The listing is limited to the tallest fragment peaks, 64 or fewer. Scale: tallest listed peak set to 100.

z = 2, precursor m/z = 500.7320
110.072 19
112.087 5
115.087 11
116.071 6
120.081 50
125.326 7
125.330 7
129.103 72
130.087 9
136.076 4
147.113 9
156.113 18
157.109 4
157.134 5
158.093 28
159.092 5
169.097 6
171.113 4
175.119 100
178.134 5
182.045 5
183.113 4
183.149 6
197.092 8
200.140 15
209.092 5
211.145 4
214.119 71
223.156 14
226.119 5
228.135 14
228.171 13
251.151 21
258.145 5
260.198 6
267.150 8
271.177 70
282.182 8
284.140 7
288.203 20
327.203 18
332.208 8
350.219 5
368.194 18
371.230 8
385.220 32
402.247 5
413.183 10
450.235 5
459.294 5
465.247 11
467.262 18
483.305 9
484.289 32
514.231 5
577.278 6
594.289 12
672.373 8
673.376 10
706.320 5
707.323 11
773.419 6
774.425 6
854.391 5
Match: FFEEC(+57.02)IR (95%)
PTMs: carbamidomethylation on C5
Formula: C45H65N11O13S
Theoretical neutral mass: 999.4484 Da
Bonds covered: 4 of 6
Protein match: Pleckstrin homology domain-containing family D member 1 (Plekhd1, B2RPU2)
Protein positions: 402-408
Organism: Mus musculus
Order taken from the database: E4-C5
Peak labels:
110.072 19 unknown
112.087 5 Imm-R-NH3
115.087 11 unknown
116.071 6 unknown
120.081 50 Imm-F
125.326 7 unknown
125.330 7 unknown
129.103 72 unknown
130.087 9 unknown
136.076 4 unknown
147.113 9 unknown
156.113 18 unknown
157.109 4 y1-H2O
157.134 5 unknown
158.093 28 y1-NH3
159.092 5 unknown
169.097 6 unknown
171.113 4 unknown
175.119 100 y1
178.134 5 unknown
182.045 5 unknown
183.113 4 unknown
183.149 6 unknown
197.092 8 unknown
200.140 15 unknown
209.092 5 unknown
211.145 4 unknown
214.119 71 unknown
223.156 14 unknown
226.119 5 unknown
228.135 14 unknown
228.171 13 unknown
251.151 21 unknown
258.145 5 unknown
260.198 6 unknown
267.150 8 a2
271.177 70 y2-NH3
282.182 8 unknown
284.140 7 unknown
288.203 20 y2
327.203 18 unknown
332.208 8 unknown
350.219 5 unknown
368.194 18 unknown
371.230 8 unknown
385.220 32 unknown
402.247 5 unknown
413.183 10 unknown
450.235 5 unknown
459.294 5 unknown
465.247 11 unknown
467.262 18 unknown
483.305 9 unknown
484.289 32 unknown
514.231 5 unknown
577.278 6 y4
594.289 12 unknown
672.373 8 unknown
673.376 10 unknown
706.320 5 y5
707.323 11 unknown
773.419 6 unknown
774.425 6 unknown
854.391 5 unknown

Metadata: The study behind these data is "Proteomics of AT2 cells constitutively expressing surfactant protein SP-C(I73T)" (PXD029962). The sample derives from Mus musculus. Sample conditions: strain: C57BL/6J; material: isolated lung alveolar type 2 cells; genotype: Sftpc I73T knock-in (I73T/CreERT). Proteins were digested with trypsin. Mass spectrometer Q Exactive HF, fragmentation HCD.